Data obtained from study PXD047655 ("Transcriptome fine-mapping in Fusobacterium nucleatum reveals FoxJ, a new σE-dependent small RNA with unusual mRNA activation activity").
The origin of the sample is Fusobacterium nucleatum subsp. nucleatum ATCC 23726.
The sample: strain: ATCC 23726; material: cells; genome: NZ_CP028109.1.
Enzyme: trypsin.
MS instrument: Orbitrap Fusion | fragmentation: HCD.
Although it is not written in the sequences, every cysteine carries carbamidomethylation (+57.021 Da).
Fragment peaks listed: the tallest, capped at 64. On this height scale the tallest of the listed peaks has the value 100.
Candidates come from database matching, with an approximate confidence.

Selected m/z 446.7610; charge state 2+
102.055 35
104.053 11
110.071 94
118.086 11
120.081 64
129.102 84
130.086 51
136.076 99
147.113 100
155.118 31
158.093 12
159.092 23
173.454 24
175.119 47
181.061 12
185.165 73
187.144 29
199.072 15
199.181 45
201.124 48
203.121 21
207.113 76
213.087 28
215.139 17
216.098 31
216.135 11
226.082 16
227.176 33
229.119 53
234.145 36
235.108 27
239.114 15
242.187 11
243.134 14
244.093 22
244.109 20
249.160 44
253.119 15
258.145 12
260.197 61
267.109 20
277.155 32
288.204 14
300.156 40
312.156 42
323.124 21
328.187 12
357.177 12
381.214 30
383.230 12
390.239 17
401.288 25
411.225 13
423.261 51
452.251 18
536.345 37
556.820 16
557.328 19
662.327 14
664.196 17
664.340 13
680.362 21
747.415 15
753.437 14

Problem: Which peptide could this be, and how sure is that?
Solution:
1) IVDLAFSK (confidence 95%)

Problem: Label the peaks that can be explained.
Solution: y1 +K = 147.113; y2 +S = 234.145; y3 +F = 381.214; y4 +A = 452.251; y6 +DL = 680.362; b3 +IVD = 328.187; y1-H2O = 129.102; y1-NH3 = 130.086; y2-H2O = 216.135; b4-H2O = 423.261; a2 = 185.165; DLA internal = 300.156; imm(F) = 120.081

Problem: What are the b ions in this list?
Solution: b3.